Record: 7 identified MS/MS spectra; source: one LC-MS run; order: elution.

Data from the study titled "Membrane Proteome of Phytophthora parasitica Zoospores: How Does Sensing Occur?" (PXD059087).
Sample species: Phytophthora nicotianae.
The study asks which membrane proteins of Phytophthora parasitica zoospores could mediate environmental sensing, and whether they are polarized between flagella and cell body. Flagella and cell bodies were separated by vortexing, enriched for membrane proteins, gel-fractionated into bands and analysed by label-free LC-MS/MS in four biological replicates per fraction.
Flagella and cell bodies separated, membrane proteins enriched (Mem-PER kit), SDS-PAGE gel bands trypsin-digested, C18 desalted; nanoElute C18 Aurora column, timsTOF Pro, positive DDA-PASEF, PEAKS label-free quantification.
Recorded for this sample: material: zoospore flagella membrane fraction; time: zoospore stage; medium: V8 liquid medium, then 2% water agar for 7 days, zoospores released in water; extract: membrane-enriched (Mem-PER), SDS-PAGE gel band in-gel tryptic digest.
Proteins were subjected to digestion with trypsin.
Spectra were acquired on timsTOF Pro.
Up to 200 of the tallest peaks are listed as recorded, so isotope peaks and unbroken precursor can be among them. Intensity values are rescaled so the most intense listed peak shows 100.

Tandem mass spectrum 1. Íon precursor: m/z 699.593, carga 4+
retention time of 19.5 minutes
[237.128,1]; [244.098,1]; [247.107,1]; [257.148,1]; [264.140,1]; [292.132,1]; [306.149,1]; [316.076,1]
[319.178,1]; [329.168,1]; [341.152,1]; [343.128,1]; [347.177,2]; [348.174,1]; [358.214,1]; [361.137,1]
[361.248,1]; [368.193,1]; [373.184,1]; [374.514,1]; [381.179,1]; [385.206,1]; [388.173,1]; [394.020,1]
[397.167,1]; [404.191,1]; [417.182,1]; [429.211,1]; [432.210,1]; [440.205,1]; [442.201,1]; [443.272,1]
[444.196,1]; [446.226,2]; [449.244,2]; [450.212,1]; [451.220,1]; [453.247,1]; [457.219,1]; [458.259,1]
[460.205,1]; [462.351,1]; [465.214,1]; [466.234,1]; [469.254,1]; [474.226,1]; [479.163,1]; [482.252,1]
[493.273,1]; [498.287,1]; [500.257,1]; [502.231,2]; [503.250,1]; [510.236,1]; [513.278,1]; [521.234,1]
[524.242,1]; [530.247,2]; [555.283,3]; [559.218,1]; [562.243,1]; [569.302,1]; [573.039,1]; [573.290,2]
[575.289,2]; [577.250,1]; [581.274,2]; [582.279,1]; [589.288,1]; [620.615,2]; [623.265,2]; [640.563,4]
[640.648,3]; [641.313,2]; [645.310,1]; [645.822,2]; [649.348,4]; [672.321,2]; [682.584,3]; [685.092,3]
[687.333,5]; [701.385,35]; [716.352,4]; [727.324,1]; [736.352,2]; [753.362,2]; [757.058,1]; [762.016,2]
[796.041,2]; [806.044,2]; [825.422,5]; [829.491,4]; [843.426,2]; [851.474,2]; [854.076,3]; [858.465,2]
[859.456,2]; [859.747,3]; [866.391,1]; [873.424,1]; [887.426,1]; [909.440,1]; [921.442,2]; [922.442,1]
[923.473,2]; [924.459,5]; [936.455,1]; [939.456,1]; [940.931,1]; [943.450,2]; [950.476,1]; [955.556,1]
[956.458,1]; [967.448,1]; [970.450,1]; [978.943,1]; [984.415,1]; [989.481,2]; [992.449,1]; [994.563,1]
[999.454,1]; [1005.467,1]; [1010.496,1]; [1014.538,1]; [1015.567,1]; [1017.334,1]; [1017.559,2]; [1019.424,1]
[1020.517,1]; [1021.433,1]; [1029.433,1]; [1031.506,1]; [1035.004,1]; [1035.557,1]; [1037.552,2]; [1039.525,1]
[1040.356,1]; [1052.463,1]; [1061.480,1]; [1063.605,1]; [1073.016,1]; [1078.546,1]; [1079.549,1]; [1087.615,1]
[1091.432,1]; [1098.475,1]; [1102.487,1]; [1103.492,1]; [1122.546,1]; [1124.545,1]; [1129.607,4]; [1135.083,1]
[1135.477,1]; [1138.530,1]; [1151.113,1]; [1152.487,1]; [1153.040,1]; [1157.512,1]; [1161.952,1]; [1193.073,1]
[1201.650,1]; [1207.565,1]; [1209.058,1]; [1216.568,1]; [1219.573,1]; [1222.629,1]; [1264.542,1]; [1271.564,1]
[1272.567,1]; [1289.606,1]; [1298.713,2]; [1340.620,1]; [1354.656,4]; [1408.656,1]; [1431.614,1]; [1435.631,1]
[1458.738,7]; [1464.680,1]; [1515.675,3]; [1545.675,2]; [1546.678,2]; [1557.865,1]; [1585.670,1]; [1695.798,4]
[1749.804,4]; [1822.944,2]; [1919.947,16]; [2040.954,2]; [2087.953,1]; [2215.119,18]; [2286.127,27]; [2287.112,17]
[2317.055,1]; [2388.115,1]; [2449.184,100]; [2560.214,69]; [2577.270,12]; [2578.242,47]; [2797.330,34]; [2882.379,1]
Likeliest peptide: AFQYAASHPHEVC[+57.0215]PANWKPGGETIK
ID confidence: fairly confident, 90%
Peak identities:
292.132 internal QY
306.149 internal YAA
319.178 a3
329.168 b3-H2O
347.177 b3
361.248 y3
510.236 b4
555.283 internal PGGETI
581.274 b5
582.279 b5 isotope
623.265 internal PHEVC[+57.0215]
640.648 y17 3+
649.348 y12 2+
701.385 y7
829.491 y8
843.426 y15 2+
859.747 y23 3+
1015.567 y9
1020.517 y18-NH3 2+
1129.607 y10
1209.058 b22-H2O 2+
1216.568 y22-NH3 2+
1919.947 y17
2215.119 y20
2286.127 y21
2287.112 y21 isotope
2449.184 y22
2560.214 y23-NH3
2577.270 y23

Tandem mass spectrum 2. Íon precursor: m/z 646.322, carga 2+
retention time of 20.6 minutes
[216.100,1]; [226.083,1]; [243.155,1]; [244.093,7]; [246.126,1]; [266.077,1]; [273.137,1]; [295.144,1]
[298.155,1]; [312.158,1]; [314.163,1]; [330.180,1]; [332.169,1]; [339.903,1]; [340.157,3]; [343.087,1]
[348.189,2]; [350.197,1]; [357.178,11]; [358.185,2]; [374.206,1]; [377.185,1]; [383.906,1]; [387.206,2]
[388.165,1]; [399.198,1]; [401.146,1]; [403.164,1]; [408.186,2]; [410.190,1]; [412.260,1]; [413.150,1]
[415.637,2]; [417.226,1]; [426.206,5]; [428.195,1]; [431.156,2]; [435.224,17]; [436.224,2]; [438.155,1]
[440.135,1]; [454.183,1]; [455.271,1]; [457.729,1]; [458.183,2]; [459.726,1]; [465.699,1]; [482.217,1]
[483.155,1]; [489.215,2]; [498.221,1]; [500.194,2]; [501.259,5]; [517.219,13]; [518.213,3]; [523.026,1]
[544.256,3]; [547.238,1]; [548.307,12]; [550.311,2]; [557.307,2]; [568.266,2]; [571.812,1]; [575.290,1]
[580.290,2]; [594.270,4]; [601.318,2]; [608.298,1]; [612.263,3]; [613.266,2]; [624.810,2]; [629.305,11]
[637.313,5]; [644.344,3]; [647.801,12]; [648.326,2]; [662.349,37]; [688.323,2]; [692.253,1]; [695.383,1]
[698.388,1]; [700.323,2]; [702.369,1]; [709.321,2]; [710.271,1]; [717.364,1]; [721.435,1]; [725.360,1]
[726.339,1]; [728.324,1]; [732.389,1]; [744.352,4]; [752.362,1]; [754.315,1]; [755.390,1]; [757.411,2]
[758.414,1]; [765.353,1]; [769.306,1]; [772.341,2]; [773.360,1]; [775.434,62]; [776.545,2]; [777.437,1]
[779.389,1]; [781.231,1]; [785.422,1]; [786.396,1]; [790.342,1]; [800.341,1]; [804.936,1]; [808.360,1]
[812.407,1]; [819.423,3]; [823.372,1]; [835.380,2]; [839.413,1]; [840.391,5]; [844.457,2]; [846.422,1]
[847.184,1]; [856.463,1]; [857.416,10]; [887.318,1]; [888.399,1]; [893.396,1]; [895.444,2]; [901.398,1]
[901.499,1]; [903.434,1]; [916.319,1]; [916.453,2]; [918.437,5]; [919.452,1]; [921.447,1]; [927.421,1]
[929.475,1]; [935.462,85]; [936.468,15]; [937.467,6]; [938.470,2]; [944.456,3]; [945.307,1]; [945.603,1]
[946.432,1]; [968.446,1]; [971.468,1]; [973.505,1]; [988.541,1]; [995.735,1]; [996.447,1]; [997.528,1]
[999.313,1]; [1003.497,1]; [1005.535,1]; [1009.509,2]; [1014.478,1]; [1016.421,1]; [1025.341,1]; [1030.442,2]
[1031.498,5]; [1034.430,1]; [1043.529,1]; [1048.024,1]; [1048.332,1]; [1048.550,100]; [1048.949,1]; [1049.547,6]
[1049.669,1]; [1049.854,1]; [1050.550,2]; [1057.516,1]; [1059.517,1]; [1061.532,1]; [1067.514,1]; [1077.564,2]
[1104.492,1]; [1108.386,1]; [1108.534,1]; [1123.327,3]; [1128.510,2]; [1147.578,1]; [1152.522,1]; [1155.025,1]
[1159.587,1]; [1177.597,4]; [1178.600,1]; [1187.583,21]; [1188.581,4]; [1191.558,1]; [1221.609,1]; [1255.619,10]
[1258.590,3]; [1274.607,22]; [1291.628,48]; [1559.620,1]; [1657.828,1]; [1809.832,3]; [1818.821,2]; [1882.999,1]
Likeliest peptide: NELC[+57.0215]INISSNK
ID confidence: confident, 99%
Peak identities:
216.100 a2
226.083 b2-H2O
244.093 b2
330.180 y3-H2O
348.189 y3
357.178 b3
358.185 b3 isotope
387.206 internal LC[+57.0215]I
388.165 internal C[+57.0215]IN
403.164 internal ELC[+57.0215]
435.224 y4
436.224 y4 isotope
459.726 y8-NH3 2+
548.307 y5
580.290 y10-H2O 2+
637.313 p-H2O 2+
644.344 y6-H2O
662.349 y6
775.434 y7
839.413 b7-H2O
840.391 b7-NH3
857.416 b7
916.453 a8
918.437 y8-NH3
927.421 b8-NH3
935.462 y8
936.468 y8 isotope
937.467 y8 2nd isotope
938.470 y8 3rd isotope
944.456 b8
1003.497 a9
1031.498 b9
1048.550 y9
1049.547 y9 isotope
1050.550 y9 2nd isotope
1128.510 b10-NH3
1159.587 y10-H2O
1177.597 y10
1178.600 y10 isotope
1291.628 p

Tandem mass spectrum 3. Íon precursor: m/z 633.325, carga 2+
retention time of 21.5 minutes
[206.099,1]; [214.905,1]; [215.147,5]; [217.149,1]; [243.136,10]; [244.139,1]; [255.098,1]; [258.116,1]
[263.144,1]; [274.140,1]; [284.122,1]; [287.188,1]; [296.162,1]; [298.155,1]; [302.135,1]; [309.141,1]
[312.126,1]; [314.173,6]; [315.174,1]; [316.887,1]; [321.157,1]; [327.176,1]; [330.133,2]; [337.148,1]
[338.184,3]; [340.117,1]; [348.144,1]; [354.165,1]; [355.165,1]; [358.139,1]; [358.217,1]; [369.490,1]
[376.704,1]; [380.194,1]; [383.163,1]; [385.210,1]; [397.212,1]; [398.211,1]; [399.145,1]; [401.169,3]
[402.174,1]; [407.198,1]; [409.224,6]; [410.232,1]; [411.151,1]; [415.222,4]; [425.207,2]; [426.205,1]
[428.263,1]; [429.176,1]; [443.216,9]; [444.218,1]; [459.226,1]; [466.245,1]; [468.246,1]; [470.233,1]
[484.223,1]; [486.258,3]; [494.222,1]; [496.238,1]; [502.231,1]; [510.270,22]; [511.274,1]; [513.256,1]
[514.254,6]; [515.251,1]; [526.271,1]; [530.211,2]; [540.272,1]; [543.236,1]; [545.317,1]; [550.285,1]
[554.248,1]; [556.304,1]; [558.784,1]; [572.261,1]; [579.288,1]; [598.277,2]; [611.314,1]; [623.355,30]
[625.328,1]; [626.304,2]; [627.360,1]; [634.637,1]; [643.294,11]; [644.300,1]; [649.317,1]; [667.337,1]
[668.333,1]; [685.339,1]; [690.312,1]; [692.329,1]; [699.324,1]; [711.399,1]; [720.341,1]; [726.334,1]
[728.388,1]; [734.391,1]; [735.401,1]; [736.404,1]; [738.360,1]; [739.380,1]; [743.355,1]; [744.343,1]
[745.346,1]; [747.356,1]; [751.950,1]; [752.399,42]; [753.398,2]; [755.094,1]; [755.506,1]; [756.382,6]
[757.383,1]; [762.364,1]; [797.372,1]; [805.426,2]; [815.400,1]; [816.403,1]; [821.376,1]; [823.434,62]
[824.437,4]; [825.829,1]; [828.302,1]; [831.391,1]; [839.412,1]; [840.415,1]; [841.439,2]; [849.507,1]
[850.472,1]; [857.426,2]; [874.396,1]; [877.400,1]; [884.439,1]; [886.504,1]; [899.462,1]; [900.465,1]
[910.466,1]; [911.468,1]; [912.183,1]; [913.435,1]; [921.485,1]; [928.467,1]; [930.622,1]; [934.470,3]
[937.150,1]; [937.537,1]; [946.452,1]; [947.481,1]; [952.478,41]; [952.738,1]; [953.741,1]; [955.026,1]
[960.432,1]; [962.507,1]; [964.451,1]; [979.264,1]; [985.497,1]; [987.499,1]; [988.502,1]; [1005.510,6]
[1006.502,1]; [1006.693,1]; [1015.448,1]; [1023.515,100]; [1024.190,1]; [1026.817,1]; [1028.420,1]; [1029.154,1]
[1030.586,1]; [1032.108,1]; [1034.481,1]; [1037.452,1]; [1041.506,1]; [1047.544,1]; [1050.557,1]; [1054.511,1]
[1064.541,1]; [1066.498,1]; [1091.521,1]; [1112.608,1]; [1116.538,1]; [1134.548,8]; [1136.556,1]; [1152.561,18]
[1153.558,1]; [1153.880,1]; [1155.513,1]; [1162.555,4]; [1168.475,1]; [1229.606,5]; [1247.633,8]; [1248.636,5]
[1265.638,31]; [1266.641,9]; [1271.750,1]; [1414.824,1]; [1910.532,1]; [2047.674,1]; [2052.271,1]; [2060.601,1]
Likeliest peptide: LEAEAEITAYR
ID confidence: confident, 99%
Peak identities:
243.136 b2
244.139 b2 isotope
296.162 b3-H2O
314.173 b3
315.174 b3 isotope
321.157 y2-NH3
330.133 internal EAE
338.184 y2
376.704 y6 2+
401.169 internal EAEA
402.174 internal EAEA isotope
409.224 y3
415.222 a4
425.207 b4-H2O
443.216 b4
444.218 b4 isotope
486.258 a5
496.238 b5-H2O
510.270 y4
511.274 y4 isotope
514.254 b5
623.355 y5
643.294 b6
644.300 b6 isotope
728.388 a7
734.391 y6-H2O
735.401 y6-H2O isotope
736.404 y6-H2O 2nd isotope
752.399 y6
753.398 y6 isotope
756.382 b7
757.383 b7 isotope
805.426 y7-H2O
823.434 y7
824.437 y7 isotope
839.412 b8-H2O
840.415 b8-H2O isotope
857.426 b8
928.467 b9
934.470 y8-H2O
952.478 y8
1005.510 y9-H2O
1023.515 y9
1134.548 y10-H2O
1152.561 y10
1153.558 y10 isotope
1265.638 p
1266.641 p isotope

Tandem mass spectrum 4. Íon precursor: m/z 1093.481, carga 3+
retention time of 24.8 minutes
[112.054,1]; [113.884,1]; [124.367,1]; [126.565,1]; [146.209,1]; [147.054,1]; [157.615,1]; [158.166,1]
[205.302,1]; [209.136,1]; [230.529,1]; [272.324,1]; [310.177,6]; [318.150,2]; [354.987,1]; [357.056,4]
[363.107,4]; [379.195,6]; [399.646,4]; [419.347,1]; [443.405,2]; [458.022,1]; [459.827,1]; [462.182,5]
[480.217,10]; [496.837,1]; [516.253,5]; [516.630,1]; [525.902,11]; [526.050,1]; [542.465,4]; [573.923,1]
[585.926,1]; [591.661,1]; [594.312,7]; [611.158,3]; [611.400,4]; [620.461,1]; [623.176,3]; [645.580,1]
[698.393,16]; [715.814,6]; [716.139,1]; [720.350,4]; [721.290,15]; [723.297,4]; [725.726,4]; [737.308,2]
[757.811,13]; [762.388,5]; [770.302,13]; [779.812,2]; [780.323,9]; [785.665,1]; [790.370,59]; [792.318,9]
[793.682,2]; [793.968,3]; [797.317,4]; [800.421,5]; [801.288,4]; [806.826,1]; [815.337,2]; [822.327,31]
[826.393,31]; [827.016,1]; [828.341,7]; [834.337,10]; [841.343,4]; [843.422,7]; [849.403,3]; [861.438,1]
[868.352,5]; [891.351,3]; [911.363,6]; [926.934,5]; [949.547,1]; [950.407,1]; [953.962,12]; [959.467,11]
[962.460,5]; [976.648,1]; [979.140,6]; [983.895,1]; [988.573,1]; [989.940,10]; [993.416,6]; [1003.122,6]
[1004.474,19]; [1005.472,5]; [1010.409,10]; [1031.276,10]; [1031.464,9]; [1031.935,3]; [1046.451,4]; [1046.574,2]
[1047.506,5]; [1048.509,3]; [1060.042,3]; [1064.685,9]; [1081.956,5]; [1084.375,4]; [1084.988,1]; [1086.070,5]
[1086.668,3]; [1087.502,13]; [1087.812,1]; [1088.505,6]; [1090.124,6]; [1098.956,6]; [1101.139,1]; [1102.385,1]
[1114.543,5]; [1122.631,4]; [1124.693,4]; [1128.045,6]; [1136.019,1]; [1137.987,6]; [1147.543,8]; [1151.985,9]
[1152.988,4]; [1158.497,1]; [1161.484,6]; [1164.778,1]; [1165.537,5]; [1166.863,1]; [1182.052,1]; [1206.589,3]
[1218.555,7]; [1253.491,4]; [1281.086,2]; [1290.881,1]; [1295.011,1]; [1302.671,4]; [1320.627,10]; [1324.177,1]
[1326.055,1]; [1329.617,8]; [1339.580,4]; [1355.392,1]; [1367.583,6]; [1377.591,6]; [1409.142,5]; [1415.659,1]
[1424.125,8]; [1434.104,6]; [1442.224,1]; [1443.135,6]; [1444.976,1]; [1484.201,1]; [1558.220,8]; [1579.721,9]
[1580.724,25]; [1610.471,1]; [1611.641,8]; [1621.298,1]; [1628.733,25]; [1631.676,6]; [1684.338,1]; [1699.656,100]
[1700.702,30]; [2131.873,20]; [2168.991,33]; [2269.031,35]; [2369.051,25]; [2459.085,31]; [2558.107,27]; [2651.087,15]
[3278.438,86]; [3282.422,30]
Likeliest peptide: SDASTC[+57.0215]VTSTTC[+57.0215]TGQAAPYTATSC[+57.0215]TSTLSYK
ID confidence: fairly confident, 90%
Peak identities:
310.177 y2
379.195 y3-H2O
462.182 b5
594.312 y5-NH3
721.290 b7
790.370 y14 2+
822.327 b8
891.351 b9-H2O
953.962 y18 2+
959.467 y8
1004.474 y19 2+
1010.409 b10
1087.812 p-NH3 3+
1147.543 y10
1218.555 y11
1253.491 b12-H2O
1409.142 y26 2+
1579.721 y14
1611.641 b16-NH3
1699.656 b17
2131.873 b21
2269.031 y21
2558.107 y24
2651.087 b26-NH3

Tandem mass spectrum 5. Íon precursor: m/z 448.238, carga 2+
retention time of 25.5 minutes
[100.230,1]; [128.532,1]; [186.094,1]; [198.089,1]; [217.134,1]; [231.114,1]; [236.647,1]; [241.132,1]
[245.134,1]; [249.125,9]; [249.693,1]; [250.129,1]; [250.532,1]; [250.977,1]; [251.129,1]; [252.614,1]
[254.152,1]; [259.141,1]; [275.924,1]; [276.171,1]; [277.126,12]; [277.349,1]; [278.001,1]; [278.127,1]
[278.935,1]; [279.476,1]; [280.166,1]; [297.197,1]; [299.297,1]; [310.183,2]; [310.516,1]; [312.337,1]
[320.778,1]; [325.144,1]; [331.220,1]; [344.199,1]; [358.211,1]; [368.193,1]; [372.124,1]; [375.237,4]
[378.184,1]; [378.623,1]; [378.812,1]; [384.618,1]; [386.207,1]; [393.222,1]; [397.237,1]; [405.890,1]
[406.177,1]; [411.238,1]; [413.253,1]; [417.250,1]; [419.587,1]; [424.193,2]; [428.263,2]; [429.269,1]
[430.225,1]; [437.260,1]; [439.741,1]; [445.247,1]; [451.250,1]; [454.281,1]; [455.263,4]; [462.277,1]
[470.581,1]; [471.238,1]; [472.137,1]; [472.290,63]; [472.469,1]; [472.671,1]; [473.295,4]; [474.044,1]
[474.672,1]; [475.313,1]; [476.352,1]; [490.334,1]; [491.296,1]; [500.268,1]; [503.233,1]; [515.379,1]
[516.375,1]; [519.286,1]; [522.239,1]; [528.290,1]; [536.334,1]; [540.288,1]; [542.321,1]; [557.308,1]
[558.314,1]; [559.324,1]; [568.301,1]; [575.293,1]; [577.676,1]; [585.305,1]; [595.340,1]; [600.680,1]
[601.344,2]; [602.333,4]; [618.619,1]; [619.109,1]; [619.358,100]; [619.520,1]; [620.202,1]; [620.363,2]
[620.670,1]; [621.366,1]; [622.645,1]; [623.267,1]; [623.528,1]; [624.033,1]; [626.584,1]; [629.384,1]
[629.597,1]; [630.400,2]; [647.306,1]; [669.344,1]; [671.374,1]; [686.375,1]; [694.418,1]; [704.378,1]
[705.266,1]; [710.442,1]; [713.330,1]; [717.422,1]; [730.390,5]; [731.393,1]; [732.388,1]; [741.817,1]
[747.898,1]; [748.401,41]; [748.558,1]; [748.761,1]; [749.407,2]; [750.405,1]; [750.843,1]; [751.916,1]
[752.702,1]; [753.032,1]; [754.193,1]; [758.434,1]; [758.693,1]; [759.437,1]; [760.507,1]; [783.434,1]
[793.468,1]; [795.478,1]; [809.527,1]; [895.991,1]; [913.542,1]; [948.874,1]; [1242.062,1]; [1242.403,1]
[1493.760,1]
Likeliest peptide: FEFPVTR
ID confidence: confident, 99%
Peak identities:
236.647 y4 2+
249.125 a2
250.129 a2 isotope
259.141 y2-NH3
276.171 y2
310.183 y5 2+
344.199 internal FPV
358.211 y3-NH3
375.237 y3
406.177 b3-H2O
424.193 b3
445.247 internal FPVT
454.281 y4-H2O
455.263 y4-NH3
472.290 y4
473.295 y4 isotope
503.233 b4-H2O
601.344 y5-H2O
602.333 y5-NH3
619.358 y5
620.363 y5 isotope
621.366 y5 2nd isotope
730.390 y6-H2O
731.393 y6-H2O isotope
748.401 y6
749.407 y6 isotope
750.405 y6 2nd isotope

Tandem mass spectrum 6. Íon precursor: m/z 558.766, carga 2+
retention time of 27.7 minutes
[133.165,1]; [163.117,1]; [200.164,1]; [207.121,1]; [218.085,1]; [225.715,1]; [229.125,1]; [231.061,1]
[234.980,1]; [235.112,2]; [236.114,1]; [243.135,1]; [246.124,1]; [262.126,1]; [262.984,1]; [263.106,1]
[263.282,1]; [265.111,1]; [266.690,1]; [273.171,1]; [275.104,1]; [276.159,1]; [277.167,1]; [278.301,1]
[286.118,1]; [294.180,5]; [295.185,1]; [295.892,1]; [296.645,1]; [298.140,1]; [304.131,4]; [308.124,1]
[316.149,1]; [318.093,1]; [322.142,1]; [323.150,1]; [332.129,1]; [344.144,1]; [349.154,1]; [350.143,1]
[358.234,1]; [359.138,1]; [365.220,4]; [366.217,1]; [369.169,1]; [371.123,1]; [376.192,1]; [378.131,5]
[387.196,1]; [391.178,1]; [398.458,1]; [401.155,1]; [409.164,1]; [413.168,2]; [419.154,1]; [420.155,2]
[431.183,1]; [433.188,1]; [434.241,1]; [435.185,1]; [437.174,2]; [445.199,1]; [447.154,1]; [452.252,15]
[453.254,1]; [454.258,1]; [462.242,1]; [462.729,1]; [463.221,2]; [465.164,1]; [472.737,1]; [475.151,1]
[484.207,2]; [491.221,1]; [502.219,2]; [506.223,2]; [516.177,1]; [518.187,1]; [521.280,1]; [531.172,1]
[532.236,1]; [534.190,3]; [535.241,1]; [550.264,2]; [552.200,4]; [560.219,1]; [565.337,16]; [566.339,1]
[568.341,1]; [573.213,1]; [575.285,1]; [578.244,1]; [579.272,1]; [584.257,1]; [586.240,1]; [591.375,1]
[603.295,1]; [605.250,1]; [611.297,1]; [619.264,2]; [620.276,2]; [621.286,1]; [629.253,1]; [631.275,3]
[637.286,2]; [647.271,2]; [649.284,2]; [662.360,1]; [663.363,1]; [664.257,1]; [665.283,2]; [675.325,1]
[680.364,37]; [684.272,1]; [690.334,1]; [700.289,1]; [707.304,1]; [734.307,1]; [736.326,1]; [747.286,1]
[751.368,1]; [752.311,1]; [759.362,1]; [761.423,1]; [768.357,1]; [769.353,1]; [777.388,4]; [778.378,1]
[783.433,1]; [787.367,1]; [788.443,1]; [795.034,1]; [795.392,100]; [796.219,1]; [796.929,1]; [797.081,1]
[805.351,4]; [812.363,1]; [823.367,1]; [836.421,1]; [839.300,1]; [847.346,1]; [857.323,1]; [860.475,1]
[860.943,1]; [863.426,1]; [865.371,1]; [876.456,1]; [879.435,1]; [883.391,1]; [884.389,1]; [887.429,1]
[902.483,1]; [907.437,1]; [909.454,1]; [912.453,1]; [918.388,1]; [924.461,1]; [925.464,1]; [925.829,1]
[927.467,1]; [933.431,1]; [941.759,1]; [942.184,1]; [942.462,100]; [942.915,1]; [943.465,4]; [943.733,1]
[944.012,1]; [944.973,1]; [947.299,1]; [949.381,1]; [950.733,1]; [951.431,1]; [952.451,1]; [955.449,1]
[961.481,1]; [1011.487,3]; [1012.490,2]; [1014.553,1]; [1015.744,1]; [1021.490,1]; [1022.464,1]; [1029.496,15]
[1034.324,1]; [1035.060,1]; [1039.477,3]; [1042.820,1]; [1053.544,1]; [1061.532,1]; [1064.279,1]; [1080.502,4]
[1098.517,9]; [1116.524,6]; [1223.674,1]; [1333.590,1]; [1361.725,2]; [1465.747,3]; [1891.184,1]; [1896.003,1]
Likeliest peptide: SSFDDISAFK
ID confidence: confident, 99%
Peak identities:
231.061 internal DD
263.106 internal FD
294.180 y2
295.185 y2 isotope
298.140 internal DIS-H2O
304.131 b3-H2O
316.149 internal DIS
322.142 b3
344.144 internal DDI
365.220 y3
378.131 internal FDD
419.154 b4-H2O
434.241 y4-H2O
452.252 y4
453.254 y4 isotope
454.258 y4 2nd isotope
462.729 y8-H2O 2+
463.221 y8-NH3 2+
465.164 internal SFDD
534.190 b5-H2O
552.200 b5
565.337 y5
566.339 y5 isotope
637.286 a6
647.271 b6-H2O
662.360 y6-H2O
663.363 y6-H2O isotope
665.283 b6
680.364 y6
734.307 b7-H2O
752.311 b7
777.388 y7-H2O
795.392 y7
942.462 y8
943.465 y8 isotope
1011.487 y9-H2O
1012.490 y9-H2O isotope
1029.496 y9
1116.524 p

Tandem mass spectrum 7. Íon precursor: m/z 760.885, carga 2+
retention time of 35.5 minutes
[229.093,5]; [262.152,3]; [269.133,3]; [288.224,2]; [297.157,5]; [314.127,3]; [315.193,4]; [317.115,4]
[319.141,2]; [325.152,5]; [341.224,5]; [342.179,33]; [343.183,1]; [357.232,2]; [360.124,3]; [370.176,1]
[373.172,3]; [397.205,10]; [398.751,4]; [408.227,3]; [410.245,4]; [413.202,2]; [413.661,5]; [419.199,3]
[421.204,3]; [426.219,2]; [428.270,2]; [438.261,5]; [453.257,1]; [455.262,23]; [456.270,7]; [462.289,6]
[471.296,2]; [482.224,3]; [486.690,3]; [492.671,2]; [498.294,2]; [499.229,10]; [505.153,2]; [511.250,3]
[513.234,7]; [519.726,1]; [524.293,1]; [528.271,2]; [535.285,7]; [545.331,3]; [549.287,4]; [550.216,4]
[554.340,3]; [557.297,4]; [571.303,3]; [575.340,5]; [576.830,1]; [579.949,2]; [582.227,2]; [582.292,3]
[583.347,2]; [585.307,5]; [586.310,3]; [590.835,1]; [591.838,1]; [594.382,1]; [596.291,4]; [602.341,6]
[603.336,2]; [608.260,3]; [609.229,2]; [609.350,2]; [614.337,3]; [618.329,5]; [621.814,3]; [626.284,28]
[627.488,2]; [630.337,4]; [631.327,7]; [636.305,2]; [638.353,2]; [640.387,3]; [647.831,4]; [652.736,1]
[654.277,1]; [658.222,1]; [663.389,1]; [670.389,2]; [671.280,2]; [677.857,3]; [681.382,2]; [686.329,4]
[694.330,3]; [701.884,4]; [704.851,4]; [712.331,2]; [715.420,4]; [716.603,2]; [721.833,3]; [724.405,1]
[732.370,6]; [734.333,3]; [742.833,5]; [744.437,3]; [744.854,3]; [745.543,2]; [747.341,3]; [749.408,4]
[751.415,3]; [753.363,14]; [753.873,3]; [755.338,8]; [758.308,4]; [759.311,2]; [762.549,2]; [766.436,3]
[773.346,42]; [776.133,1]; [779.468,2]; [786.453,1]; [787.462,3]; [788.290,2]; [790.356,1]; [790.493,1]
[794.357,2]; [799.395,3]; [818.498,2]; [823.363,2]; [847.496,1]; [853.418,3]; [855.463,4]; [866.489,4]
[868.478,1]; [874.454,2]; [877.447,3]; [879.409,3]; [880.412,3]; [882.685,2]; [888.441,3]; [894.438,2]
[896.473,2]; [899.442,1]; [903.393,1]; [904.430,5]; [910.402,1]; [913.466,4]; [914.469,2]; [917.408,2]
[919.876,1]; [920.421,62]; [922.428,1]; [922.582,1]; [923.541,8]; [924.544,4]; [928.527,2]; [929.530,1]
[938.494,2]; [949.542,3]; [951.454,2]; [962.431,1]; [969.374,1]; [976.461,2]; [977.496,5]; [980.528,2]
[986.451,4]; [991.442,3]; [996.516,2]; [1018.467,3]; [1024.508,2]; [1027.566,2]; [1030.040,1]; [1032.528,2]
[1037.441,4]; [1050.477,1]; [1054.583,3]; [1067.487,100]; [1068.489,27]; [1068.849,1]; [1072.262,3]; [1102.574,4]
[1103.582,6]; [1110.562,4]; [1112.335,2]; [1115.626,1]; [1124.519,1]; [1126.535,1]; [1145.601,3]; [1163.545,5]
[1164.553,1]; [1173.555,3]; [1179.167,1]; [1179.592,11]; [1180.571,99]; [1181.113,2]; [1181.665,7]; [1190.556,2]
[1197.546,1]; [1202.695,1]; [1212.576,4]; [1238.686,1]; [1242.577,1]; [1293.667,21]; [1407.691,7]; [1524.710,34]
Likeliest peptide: NNIIFFFNNSYK
ID confidence: fairly confident, 90%
Peak identities:
229.093 b2
325.152 b3-NH3
342.179 b3
343.183 b3 isotope
397.205 y3
455.262 b4
456.270 b4 isotope
511.250 y4
585.307 b5-NH3
586.310 b5-NH3 isotope
602.341 b5
608.260 y5-NH3
732.370 b6-NH3
749.408 b6
755.338 y6-NH3
868.478 a7
896.473 b7
1179.592 y9